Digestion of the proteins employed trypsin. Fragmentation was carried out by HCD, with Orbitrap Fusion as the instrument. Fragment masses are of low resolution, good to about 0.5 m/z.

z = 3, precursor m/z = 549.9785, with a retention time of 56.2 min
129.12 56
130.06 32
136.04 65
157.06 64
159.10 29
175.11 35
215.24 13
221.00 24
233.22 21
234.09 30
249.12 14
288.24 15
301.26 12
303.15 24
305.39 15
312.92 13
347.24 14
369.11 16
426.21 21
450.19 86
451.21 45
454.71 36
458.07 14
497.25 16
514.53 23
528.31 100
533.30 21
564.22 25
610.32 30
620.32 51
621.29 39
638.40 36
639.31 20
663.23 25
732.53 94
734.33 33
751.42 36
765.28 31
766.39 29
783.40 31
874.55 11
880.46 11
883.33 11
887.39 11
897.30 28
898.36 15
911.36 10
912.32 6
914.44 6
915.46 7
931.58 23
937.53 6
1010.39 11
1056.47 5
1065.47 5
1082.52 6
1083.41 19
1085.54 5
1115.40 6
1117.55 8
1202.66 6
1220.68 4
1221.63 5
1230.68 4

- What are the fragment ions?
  {"y12 2+": 732.53, "imm Y": 136.04, "a2": 157.06, "y1-H2O": 129.12, "b6-H2O": 620.32, "b6": 638.40, "b7 or b13 2+": 751.42, "y6": 734.33, "y2": 234.09, "imm W": 159.10, "y7": 897.30, "y4": 533.30, "b6 isotope": 639.31, "y7 isotope": 898.36, "y3": 347.24, "b8 2+": 458.07, "y8": 1010.39, "y10-H2O": 1202.66, "b8": 914.44, "y10": 1220.68}

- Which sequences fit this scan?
  1. ALSRPILYSNWLSK | 98%

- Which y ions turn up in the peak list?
  y2, y3, y4, y6, y7, y8, y10 and y12.